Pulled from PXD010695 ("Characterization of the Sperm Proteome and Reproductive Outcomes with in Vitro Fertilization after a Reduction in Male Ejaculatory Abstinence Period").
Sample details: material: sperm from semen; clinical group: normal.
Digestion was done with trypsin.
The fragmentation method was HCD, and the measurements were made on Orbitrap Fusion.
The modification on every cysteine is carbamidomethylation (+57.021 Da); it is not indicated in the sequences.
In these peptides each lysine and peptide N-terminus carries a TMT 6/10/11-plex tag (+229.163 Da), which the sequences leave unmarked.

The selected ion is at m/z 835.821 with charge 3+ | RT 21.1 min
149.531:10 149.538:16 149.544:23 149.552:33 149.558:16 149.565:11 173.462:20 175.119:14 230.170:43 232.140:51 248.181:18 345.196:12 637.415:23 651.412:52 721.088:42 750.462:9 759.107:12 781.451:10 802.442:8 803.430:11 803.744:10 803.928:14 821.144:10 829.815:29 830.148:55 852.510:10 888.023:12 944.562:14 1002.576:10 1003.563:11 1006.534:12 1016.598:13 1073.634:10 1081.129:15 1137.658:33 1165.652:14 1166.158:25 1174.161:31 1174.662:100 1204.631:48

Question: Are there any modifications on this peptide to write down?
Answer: Nope.

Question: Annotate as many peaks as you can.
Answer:
y1: 175.119
intact tag: 230.170
y2: 232.140
b1: 345.196
b5^2: 651.412
y16^3: 721.088
b7^2: 750.462
y13^2: 781.451
y8: 802.442
precursor-H2O^3: 829.815
precursor-NH3^3: 830.148
b9^2: 852.510
b10^2: 888.023
b4: 944.562
y10: 1006.534
b13^2: 1016.598
y16^2: 1081.129
b15^2: 1137.658
b16^2: 1166.158
y12: 1204.631

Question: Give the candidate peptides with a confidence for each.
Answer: DKQNKPTGFALGSIEGR
Assignment confidence: 99%